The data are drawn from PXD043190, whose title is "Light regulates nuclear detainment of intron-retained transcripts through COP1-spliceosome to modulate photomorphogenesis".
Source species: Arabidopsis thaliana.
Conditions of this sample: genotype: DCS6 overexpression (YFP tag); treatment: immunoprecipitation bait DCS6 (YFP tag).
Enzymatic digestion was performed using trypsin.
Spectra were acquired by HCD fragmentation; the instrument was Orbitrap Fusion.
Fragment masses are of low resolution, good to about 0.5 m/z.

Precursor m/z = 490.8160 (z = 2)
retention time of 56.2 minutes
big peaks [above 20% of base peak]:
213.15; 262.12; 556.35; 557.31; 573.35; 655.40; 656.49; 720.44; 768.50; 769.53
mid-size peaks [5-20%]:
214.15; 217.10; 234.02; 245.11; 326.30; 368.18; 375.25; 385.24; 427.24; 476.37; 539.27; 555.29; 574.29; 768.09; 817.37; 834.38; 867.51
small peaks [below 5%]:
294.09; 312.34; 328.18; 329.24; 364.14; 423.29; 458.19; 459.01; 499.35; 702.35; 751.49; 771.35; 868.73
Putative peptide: LVLVGNPLR
Match probability: 99%
Mods: none; Bond coverage: 6 of 8; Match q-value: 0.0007; Neutral mass: 979.617 Da; Order not fixed by the main ion series: P7-R9
Ions assigned: 213.15 [b2]; 326.30 [b3]; 328.18 [y6(2+)]; 368.18 [y3-17]; 385.24 [y3]; 499.35 [y4]; 539.27 [y5-17]; 556.35 [y5]; 557.31 [y5 iso1]; 655.40 [y6]; 656.49 [y6 iso1]; 751.49 [y7-17]; 768.50 [y7]; 769.53 [y7 iso1]; 867.51 [y8]